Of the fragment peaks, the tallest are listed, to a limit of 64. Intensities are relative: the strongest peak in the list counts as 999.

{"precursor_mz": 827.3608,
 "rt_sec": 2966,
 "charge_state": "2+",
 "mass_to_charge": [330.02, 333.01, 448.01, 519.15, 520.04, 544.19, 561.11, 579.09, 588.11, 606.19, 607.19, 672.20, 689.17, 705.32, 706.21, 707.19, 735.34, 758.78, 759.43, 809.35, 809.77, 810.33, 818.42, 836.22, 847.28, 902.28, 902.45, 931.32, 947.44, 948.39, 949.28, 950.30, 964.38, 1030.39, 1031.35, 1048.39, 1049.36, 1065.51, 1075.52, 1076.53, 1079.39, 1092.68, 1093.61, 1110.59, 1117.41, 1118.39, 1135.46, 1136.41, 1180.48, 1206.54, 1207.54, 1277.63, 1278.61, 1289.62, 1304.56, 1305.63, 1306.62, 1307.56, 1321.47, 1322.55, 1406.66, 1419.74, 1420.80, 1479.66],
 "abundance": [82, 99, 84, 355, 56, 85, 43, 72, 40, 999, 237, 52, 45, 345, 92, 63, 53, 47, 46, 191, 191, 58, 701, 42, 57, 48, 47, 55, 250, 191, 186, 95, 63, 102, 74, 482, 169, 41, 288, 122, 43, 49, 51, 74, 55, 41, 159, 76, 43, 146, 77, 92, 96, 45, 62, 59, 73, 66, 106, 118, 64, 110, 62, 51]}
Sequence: SC(+57.02)EAMQELVSGESAR
Match confidence: very strong, 99%
Molecular formula: C64H108N20O27S2; Calculated mass: 1652.7134 Da; Precursor error: -3.9 ppm; Explained intensity: 63%; Bonds covered: 11 of 14; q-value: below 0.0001; Order not shown by the fragments: S1-C2, G11-E12, S13-A14
Assignments: 606.19 y6, 1048.39 b9, 519.15 y5, 705.32 y7, 1075.52 y10, 947.44 y9, 607.19 y6 M+1, 948.39 y9 M+1, 1049.36 b9 M+1, 1135.46 b10, 1206.54 y11, 1076.53 y10 M+1, 1321.47 b12, 1030.39 b9-H2O, 333.01 y3, 1277.63 y12, 706.21 y7 M+1, 448.01 b4, 1207.54 y11 M+1, 1136.41 b10 M+1, 579.09 b5, 1406.66 y13, 707.19 b6, 1304.56 b12-NH3, 1305.63 b12-NH3 M+1, 520.04 y5 M+1, 1117.41 b10-H2O, 931.32 b8-H2O, 1479.66 b14, 689.17 b6-H2O, 561.11 b5-H2O, 836.22 b7

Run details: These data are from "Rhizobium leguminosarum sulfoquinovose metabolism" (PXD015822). Sample organism: Rhizobium cf. leguminosarum. Conditions of this sample: material: whole cell lysate; treatment: sulfoquinovose. The sample was digested using trypsin. Fragmentation by CID; spectra measured on LTQ Orbitrap Elite. MS2 resolution: low (0.5 m/z tolerance).